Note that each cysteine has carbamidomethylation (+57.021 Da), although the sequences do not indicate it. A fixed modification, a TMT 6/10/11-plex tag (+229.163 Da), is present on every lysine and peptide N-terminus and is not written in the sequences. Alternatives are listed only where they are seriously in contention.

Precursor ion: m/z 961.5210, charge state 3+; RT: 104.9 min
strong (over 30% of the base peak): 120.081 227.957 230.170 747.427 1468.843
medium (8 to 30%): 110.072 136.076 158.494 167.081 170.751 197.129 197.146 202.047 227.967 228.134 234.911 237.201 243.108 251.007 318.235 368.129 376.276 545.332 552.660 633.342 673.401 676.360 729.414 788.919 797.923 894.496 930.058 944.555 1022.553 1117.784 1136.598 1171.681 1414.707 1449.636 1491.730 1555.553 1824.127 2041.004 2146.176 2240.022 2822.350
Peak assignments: immonium F (120.08), cleaved tag (230.17), b5 (747.43), y14 (1468.84), b3 (545.33), b7 (1022.55), b8 (1136.60), b6 (894.50), y11 (1171.68), y9 (944.56), b5-H2O (729.41), b10 (1414.71), y6 (673.40)
Peptide call: LMATTFQNMFPSINLATVNIGTIR
Estimated probability: 0.90
Other possibilities: none in contention
Molecular formula: C126[13C]4H213N32[15N]O36S2
Calculated mass: 2881.5397 Da
Share of listed intensity explained: 44%
Backbone bonds with an ion: 9 of 23
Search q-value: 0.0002
Species: Drosophila melanogaster
Measured neutral mass: 2881.541 Da
Residues whose order the peaks leave open: L1-A3, M9-F10, P11-I13, N14-L15, A16-V18, N19-R24

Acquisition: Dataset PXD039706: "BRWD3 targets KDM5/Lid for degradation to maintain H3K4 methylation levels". Organism: Drosophila melanogaster. Sample details: material: embryos; time: 18-24 h after egg laying; extract: anti-HA immunoprecipitation; mixed conditions: BRWD3-HA IP and Oregon-R control IP, 3 replicates each. Proteins were digested with trypsin. Spectra were acquired by HCD fragmentation; the instrument was Orbitrap Fusion.